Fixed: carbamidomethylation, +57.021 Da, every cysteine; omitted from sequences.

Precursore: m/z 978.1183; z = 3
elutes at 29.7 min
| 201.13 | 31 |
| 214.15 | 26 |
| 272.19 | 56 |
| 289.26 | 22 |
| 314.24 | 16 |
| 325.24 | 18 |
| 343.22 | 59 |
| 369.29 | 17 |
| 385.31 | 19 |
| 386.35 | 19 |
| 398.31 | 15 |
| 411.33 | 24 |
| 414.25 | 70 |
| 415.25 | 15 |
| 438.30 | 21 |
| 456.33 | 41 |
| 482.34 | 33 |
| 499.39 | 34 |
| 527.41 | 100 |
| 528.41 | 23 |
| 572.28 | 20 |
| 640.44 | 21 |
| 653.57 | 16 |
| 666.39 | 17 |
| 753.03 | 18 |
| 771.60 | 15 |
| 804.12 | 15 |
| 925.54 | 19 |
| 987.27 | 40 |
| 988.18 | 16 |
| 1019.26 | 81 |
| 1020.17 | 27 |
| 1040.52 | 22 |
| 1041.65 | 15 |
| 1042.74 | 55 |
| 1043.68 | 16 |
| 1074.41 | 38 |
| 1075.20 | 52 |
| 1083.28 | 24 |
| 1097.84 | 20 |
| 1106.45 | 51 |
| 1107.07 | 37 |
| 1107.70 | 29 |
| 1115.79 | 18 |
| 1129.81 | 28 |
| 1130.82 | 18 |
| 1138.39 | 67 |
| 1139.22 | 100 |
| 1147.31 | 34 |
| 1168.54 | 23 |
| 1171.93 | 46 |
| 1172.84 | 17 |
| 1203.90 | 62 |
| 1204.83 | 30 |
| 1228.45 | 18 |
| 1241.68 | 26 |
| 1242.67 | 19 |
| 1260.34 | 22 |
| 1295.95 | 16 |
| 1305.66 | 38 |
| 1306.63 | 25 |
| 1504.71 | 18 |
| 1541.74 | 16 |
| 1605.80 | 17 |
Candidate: AAAEALIQQGCDVTAQHQDSTATM(ox)EAAK (confidence 99%)
Modified residues: oxidation on M24 | Elemental formula: C118H194N36O47S2 | Calculated mass: 2931.3339 Da | Share of listed intensity explained: 43% | Bond coverage: 17 of 27
Peak assignments: 214.15 b3; 289.26 y3; 325.24 b4-H2O; 343.22 b4; 369.29 y7^2; 414.25 b5; 415.25 b5 M+1; 527.41 b6; 528.41 b6 M+1; 640.44 b7; 653.57 y12^2; 666.39 y6; 753.03 y14^2; 925.54 y9; 1019.26 y19^2; 1040.52 y10; 1041.65 y10 M+1; 1083.28 y20^2; 1147.31 y21^2; 1168.54 y11; 1203.90 y22^2; 1228.45 b12; 1260.34 y23^2; 1295.95 y24^2; 1305.66 y12; 1306.63 y12 M+1; 1504.71 y14; 1605.80 y15

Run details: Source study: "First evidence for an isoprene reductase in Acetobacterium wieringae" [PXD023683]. Pooled cell aggregates bead-beaten, 30 kDa filter washed, FASP with DTT/iodoacetamide and trypsin; nanoLC C18 30 min gradient, Orbitrap Fusion Lumos positive ESI data-dependent acquisition, label-free. Experimental condition: organism: enrichment culture (Acetobacterium wieringae and Comamonas sp.); material: cells; medium: H2/bicarbonate minimal medium; treatment: isoprene; time: 10 days. The digesting enzyme was trypsin. Precursors were fragmented using HCD; instrument: Orbitrap Fusion Lumos. Low-resolution MS/MS; allow 0.5 m/z on fragment masses.